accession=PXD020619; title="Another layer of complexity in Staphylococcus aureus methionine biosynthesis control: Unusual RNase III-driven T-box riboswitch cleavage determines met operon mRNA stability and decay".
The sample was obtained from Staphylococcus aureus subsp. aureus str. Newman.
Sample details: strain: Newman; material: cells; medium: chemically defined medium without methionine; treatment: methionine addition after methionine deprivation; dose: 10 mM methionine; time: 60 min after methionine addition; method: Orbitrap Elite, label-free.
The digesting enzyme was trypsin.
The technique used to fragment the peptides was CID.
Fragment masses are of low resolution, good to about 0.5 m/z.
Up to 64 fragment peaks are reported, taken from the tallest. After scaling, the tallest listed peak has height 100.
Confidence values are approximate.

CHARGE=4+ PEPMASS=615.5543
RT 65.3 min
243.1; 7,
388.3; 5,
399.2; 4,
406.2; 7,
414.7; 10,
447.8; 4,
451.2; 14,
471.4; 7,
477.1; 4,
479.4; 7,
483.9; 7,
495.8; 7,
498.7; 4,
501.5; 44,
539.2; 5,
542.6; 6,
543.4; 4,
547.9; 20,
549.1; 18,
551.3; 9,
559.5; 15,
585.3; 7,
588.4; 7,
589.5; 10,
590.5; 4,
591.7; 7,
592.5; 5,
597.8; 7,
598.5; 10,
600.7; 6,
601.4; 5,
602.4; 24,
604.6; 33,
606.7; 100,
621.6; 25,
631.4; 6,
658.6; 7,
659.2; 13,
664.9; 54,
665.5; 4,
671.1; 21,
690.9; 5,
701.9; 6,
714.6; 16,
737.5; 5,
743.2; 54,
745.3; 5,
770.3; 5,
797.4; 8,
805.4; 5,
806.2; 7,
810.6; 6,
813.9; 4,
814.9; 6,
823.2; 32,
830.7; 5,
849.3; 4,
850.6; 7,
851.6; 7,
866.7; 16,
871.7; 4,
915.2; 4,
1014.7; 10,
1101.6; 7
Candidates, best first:
* QPLEYPSC(+57.02)GSVFQRPPGHFAGK (confident, 99%)
Modifications: carbamidomethylation on C8
Monoisotopic mass: 2458.1852 Da
From protein: UDP-N-acetylenolpyruvoylglucosamine reductase (murB, A6QF47)
Residues: 217-238
Organism: Staphylococcus aureus
Measured neutral mass: 2458.188 Da
Order not shown by the fragments: Q1-E4, Q13-R14, P15-G17, H18-K22
Annotated peaks: y11+++ at 414.7, b4-NH3 at 451.2, y10++ at 547.9, y5 at 559.5, y17-H2O+++ at 604.6, y11++ at 621.6, b5 at 631.4, y18+++ at 664.9, y12++ at 671.1, y13++ at 714.6, y14++ at 743.2, b7-H2O at 797.4, y8 at 810.6, y15++ at 823.2, y16++ at 866.7, y17++ at 915.2